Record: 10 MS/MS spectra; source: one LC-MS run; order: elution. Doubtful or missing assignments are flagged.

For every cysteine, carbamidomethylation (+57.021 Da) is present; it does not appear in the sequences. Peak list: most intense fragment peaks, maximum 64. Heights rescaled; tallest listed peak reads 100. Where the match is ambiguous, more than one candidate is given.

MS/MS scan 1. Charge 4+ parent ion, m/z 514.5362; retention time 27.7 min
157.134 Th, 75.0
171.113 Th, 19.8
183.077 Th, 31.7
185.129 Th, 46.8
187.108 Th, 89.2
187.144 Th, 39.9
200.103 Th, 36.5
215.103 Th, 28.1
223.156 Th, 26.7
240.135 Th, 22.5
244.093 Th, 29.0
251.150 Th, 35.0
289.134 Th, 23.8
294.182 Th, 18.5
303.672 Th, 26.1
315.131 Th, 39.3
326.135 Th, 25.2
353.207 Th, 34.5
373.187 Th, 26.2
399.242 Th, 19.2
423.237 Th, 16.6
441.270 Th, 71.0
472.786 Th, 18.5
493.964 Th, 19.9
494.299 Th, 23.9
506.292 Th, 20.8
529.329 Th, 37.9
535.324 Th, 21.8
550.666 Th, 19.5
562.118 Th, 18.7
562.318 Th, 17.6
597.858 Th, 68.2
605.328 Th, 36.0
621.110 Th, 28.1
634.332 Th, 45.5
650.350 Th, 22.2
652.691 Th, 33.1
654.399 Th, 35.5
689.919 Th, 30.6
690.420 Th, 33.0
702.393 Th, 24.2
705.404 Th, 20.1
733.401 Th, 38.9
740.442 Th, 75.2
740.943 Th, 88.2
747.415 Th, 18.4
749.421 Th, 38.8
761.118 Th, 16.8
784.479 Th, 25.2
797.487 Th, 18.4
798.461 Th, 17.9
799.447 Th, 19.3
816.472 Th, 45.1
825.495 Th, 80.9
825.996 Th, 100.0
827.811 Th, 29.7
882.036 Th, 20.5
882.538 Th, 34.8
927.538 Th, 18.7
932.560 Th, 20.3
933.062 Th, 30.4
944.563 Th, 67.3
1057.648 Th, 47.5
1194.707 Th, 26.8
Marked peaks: y2 +FK = 294.182, y5 +LGA = 535.324, y6 +D = 650.350, y7 +V = 749.421, y12^2 = 605.328, y18^3 = 652.691, b2 +VS = 187.108, b5 +QRY = 634.332, b6 +V = 733.401, y14-H2O^2 = 702.393, a6 = 705.404
What it could be:
#1 VSQRYVIGTSSKVDLGAFK (prob. 99%)
Modified residues: none
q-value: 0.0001

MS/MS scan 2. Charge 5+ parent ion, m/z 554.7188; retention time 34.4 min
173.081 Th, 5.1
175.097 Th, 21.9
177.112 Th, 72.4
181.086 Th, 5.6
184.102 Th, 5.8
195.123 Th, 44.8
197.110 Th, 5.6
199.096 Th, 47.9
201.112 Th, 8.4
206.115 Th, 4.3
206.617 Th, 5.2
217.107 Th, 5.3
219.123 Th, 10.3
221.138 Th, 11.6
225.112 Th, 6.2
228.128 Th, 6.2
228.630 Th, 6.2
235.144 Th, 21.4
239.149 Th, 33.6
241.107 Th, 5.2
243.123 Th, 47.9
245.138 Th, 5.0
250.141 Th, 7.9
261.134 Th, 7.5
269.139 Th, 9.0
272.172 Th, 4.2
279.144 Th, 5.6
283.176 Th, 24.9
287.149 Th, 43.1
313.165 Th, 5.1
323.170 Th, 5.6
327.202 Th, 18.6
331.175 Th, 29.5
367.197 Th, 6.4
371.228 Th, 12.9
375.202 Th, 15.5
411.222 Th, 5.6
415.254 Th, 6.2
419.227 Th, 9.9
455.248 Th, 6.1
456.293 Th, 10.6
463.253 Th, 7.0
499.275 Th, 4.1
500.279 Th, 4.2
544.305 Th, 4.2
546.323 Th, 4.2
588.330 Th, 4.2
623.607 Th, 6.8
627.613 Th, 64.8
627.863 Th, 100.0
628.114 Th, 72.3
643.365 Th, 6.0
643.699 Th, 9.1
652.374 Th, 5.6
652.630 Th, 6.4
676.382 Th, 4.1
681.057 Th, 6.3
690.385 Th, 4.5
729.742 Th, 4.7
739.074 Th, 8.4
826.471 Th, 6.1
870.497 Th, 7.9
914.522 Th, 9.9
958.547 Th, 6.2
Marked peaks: y2 +PR = 272.172, y4 +AL = 456.293, y17^3 = 643.365, y18^3 +I = 681.057, b19^3 = 739.074, a2 = 235.144, y17^3 iso1 = 643.699
What it could be:
#1 YVPRNVIVTRAQLQRDSAFVALPR (prob. 60%)

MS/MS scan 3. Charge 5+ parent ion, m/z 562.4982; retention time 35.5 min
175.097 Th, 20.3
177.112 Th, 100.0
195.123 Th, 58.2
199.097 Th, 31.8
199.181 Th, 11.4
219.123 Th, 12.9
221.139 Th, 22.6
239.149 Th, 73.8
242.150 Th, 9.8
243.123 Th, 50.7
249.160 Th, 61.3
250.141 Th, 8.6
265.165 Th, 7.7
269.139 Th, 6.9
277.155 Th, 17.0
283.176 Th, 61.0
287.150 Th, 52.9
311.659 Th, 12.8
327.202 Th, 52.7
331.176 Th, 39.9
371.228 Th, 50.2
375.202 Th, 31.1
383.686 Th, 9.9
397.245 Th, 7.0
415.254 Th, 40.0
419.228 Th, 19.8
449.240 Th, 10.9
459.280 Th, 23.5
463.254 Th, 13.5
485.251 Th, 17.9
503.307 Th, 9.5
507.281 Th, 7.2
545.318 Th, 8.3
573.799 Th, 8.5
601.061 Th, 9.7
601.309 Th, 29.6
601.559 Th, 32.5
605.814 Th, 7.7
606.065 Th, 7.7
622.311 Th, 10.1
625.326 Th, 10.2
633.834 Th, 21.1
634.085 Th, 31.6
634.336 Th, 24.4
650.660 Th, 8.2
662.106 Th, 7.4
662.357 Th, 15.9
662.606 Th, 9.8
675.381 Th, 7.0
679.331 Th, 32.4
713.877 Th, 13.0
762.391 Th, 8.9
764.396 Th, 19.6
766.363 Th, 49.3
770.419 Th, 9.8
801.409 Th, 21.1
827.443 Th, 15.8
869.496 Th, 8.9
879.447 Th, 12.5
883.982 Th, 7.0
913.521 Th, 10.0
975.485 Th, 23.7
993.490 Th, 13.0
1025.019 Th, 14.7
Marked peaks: y3 +FYR = 485.251, y4 +H = 622.311, y4^2 = 311.659, y5 +G = 679.331, y6 +S = 766.363, y6^2 = 383.686, y7 +L = 879.447, y8 +N = 993.490, y16^2 = 975.485, y16^3 = 650.660, y17^2 +V = 1025.019, y20^3 +GGK = 764.396, b2 +YL = 277.155, b9-NH3 = 913.521, a2 = 249.160
What it could be:
#1 YLLQGGKVAVVRCEELNLSGHFYR (prob. 90%)
Modified residues: only the fixed ones
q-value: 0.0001

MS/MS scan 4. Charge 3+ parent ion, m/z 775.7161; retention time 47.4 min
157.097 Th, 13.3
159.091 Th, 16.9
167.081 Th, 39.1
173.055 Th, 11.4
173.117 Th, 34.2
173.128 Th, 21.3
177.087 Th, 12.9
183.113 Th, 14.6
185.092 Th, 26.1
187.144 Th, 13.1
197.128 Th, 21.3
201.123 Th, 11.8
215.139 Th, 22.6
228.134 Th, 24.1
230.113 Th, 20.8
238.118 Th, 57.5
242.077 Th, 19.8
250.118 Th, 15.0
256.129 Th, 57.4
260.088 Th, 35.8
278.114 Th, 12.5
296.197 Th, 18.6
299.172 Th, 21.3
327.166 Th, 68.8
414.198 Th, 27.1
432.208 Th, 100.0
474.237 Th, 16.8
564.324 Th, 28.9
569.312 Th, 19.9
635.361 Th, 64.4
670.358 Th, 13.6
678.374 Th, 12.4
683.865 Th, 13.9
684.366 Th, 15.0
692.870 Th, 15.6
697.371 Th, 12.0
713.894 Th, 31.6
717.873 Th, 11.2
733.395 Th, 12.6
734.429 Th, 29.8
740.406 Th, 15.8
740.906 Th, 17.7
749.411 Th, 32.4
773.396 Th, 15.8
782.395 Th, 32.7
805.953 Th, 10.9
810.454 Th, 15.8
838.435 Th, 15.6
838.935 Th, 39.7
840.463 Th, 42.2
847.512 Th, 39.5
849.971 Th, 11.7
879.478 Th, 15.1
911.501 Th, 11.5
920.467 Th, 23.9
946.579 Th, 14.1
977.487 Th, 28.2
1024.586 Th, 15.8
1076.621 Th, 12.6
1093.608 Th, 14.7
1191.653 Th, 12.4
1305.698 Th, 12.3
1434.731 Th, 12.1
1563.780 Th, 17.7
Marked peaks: y5 = 564.324, y6 +A = 635.361, y7 +V = 734.429, y8 +L = 847.512, y9 +V = 946.579, y15^2 = 838.435, b2 +DG = 173.055, b3 +S = 260.088, b3-H2O = 242.077
What it could be:
#1 DGSLNYIEENDEVLVAGFGRK (prob. 90%)
Modified residues: none
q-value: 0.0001

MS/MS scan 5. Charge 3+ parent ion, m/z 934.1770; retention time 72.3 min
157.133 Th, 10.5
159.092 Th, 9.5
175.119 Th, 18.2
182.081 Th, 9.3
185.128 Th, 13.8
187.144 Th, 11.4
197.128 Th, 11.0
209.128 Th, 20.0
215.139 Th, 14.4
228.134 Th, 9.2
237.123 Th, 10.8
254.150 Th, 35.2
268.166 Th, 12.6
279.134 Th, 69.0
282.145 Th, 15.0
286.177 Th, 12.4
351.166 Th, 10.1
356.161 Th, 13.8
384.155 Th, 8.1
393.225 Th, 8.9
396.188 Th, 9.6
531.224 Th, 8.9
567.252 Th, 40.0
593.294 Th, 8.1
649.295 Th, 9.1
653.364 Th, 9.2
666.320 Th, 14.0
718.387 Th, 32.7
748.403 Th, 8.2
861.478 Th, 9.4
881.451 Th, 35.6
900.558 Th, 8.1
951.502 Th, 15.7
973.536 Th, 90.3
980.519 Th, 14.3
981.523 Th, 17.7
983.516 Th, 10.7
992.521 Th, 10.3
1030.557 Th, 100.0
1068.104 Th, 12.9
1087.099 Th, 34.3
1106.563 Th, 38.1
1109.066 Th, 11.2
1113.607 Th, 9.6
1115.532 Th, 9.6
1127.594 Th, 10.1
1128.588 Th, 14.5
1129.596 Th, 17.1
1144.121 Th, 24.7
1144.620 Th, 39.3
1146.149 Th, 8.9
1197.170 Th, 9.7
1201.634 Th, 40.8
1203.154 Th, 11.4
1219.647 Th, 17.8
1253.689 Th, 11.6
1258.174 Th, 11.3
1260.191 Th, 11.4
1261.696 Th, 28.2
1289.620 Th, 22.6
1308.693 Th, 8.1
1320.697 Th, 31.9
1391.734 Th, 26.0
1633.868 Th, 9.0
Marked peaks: y1 +R = 175.119, y17^2 = 973.536, y18^2 +N = 1030.557, y19^2 +I = 1087.099, y20^2 +N = 1144.121, y21^2 +D = 1201.634, y22^2 +L = 1258.174, y23^2 +T = 1308.693, b2 +AL = 185.128, b3 +T = 286.177, b3-H2O = 268.166, a2 = 157.133, y20^2 iso1 = 1144.620
What it could be:
#1 ALTLDNINPNFIAMEYAVRGPLVIR (prob. 90%)
Modified residues: none
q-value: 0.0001

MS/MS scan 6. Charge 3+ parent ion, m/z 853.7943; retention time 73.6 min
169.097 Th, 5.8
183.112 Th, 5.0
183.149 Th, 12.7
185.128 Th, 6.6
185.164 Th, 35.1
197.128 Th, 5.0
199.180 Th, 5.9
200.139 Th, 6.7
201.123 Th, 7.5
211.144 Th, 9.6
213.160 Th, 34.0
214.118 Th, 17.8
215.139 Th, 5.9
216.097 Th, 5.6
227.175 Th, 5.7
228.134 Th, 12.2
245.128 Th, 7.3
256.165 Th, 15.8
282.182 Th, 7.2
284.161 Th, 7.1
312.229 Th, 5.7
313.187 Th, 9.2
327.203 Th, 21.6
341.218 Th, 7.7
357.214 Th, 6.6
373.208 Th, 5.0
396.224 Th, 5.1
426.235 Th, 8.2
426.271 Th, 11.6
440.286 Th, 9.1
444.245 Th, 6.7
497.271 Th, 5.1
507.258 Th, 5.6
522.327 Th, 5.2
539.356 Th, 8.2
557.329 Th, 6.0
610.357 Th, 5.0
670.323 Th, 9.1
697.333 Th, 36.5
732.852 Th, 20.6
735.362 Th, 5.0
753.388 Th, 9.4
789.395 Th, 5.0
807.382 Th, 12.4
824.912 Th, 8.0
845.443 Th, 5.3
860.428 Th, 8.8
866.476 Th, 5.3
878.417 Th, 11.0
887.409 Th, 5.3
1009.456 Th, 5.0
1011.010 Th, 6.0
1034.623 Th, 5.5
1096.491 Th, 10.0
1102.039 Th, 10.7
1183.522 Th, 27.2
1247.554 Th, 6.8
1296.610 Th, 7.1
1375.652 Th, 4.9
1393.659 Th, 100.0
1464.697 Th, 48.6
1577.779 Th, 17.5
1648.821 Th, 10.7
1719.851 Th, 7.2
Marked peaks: y4 = 507.258, y5 +Y = 670.323, y6 +H = 807.382, y7 +A = 878.417, y8 +M = 1009.456, y9 +S = 1096.491, y10 +S = 1183.522, y11 +I = 1296.610, y12 +P = 1393.659, y12^2 = 697.333, y13 +A = 1464.697, y13^2 = 732.852, y14 +I = 1577.779, y14^2 = 789.395, y15 +A = 1648.821, y15^2 = 824.912, y16 +A = 1719.851, y16^2 = 860.428, y19^2 +STL = 1011.010, b2 +LV = 213.160, b3 +V = 312.229, b4 +N = 426.271, b5 +L = 539.356, y4-H2O^2 = 245.128, y12-H2O = 1375.652, b5-NH3 = 522.327, a2 = 185.164, AP internal = 169.097, LS-H2O internal = 183.112, PI-CO internal = 183.149, LA internal = 185.128, TL-H2O internal = 197.128, NL-CO internal = 200.139, LS internal = 201.123, PI internal = 211.144, VN internal = 214.118, TL internal = 215.139, NL internal = 228.134, LAA internal = 256.165, IAP internal = 282.182, VVN internal = 313.187, VNL internal = 327.203, TLAA internal = 357.214, STLA internal = 373.208
What it could be:
#1 LVVNLSTLAAIAPISSMAHYCTVK (prob. 99%)
Modified residues: only the fixed ones
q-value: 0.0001

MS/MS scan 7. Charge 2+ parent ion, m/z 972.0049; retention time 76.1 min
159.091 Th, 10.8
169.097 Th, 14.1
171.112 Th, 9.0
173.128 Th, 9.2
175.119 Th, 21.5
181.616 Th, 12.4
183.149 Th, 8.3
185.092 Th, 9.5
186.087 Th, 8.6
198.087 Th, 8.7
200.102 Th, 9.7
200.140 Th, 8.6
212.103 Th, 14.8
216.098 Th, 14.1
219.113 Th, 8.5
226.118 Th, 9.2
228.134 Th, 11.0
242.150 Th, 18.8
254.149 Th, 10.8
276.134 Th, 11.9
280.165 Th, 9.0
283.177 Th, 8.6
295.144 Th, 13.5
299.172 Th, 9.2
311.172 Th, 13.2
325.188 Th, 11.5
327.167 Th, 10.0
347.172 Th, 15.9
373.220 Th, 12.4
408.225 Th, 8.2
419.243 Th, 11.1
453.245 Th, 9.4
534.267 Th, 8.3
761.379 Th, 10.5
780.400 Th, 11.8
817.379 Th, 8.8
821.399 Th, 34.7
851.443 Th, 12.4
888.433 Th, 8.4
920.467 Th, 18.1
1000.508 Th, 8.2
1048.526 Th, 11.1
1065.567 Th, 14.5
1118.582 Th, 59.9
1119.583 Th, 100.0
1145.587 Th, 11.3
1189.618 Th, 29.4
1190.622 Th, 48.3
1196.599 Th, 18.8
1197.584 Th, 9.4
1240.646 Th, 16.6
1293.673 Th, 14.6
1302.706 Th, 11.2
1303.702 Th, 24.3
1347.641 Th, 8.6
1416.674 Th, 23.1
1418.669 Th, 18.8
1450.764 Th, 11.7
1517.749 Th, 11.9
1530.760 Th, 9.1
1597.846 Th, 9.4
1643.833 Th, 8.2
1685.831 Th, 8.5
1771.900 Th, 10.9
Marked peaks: y1 +R = 175.119, y7 = 761.379, y10 +PLF = 1118.582, y11 +A = 1189.618, y12 +I = 1302.706, b2 +FA = 219.113, b3 +Q = 347.172
What it could be:
#1 FAQFFIAPLFTPSATER (prob. 90%)
Modified residues: none
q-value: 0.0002

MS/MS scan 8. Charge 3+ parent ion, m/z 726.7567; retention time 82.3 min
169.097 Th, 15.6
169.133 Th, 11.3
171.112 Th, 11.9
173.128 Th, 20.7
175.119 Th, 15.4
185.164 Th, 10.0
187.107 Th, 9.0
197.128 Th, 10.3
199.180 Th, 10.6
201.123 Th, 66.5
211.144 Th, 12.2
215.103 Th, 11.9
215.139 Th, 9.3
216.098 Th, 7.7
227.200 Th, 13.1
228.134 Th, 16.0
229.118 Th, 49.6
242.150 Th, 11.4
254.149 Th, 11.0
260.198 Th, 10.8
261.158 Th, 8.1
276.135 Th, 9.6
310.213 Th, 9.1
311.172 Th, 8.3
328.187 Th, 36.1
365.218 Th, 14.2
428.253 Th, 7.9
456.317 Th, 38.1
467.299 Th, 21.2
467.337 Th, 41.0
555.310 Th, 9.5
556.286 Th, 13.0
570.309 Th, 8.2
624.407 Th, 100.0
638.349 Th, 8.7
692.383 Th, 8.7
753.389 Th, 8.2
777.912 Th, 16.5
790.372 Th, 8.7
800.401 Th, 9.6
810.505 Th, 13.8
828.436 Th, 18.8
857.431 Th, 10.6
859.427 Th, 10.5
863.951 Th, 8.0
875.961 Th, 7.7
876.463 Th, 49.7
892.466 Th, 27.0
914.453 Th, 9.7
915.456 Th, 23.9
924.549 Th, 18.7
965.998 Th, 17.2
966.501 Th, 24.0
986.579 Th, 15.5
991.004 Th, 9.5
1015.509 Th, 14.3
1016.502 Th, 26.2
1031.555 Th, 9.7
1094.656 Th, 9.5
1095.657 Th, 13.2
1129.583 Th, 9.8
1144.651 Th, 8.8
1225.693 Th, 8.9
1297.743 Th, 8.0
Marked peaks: y2 +LK = 260.198, y4 +PV = 456.317, y6 +PA = 624.407, y8 +SV = 810.505, y9 +N = 924.549, y11 +GI = 1094.656, y12 +M = 1225.693, b2 +DI = 229.118, b3 +V = 328.187, b6 +AGV = 555.310, b7-H2O = 638.349, a2 = 201.123, VAG internal = 228.134, PVL internal = 310.213, VPAP internal = 365.218
What it could be:
#1 DIVAGVTLLAMGINSVPAPVLK (prob. 90%)
Modified residues: none
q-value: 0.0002

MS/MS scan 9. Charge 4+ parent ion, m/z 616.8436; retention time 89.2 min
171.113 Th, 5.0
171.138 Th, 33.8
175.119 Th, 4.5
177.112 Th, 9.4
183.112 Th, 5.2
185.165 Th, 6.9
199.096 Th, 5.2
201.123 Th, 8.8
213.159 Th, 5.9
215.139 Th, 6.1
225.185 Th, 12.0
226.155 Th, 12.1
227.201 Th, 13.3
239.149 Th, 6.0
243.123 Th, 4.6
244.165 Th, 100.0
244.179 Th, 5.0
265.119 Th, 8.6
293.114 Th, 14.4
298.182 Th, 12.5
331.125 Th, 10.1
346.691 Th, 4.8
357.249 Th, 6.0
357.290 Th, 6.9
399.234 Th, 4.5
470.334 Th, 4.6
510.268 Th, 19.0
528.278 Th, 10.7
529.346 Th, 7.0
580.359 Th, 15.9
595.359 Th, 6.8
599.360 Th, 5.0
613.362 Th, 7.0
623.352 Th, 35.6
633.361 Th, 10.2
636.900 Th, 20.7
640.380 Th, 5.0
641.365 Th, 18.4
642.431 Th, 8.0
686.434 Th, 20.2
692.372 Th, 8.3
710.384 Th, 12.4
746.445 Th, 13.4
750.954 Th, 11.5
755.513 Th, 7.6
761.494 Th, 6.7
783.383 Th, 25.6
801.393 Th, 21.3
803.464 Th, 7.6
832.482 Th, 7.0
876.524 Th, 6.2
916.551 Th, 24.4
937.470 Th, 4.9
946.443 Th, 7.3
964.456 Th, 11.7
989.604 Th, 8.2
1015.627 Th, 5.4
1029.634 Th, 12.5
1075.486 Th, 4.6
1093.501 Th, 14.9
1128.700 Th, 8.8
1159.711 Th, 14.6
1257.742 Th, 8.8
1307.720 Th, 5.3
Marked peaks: y2 +PK = 244.165, y3 +I = 357.249, y4 +L = 470.334, y6 +KY = 761.494, y7 +D = 876.524, y8 +L = 989.604, y10 +GL = 1159.711, y10^2 = 580.359, y11^2 +L = 636.900, y12^2 +V = 686.434, y13^2 +E = 750.954, y14^2 +Y = 832.482, b3 +ELR = 399.234, b4 +E = 528.278, b5 +I = 641.365, b6 +C = 801.393, b7 +Y = 964.456, b8 +E = 1093.501, y2-H2O = 226.155, b4-H2O = 510.268, b5-H2O = 623.352, b6-H2O = 783.383, b7-H2O = 946.443, b8-H2O = 1075.486, a2 = 215.139, LG internal = 171.113, VL-CO internal = 185.165, VL internal = 213.159, YE-CO internal = 265.119, YE internal = 293.114
What it could be:
#1 ELREICYEVLGLLDKYLIPK (prob. 99%)
Modified residues: only the fixed ones
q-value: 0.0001

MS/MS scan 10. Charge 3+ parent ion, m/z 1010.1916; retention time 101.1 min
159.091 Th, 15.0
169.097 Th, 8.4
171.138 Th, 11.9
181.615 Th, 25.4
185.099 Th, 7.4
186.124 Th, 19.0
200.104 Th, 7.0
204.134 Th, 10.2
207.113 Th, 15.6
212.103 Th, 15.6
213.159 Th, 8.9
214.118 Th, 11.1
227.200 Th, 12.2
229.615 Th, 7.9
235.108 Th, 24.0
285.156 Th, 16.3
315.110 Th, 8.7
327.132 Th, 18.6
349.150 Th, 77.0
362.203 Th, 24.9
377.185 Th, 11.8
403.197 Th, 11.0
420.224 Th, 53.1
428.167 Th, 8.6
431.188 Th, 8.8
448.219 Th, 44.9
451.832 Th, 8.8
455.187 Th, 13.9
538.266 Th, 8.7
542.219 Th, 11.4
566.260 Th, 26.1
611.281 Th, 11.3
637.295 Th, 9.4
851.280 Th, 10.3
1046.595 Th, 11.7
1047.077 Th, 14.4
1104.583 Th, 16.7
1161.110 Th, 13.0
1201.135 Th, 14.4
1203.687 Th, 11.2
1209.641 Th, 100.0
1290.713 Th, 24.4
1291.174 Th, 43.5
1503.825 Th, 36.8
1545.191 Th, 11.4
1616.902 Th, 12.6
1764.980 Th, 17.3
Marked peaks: y2 +GK = 204.134, y4 +SA = 362.203, y11 = 1203.687, y12 +S = 1290.713, y14 +NV = 1503.825, y15 +I = 1616.902, y21^2 = 1161.110, y22^2 +P = 1209.641, y23^2 +Y = 1291.174, b2 +YA = 235.108, b3 +N = 349.150, b4 +V = 448.219, b5 +Y = 611.281, y2-H2O = 186.124, y22-NH3^2 = 1201.135, b4-NH3 = 431.188, a2 = 207.113, a4 = 420.224, PN internal = 212.103, IV internal = 213.159, NV internal = 214.118, ANV internal = 285.156, PND internal = 327.132, PNDQ internal = 455.187, PNDQS internal = 542.219
What it could be:
#1 YANVYPNDQSLFINVSSLLRCIVSAGK (prob. 90%)
Modified residues: only the fixed ones
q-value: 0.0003

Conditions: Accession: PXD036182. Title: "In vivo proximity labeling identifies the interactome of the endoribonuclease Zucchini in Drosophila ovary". The analysed material came from Drosophila melanogaster. Experimental condition: material: ovary; genotype: transgenic Zucchini-TurboID; treatment: bait: Zucchini-TurboID; extract: streptavidin-enriched biotinylated peptides. Digested with trypsin. Note that the data were acquired on Orbitrap Eclipse with HCD fragmentation.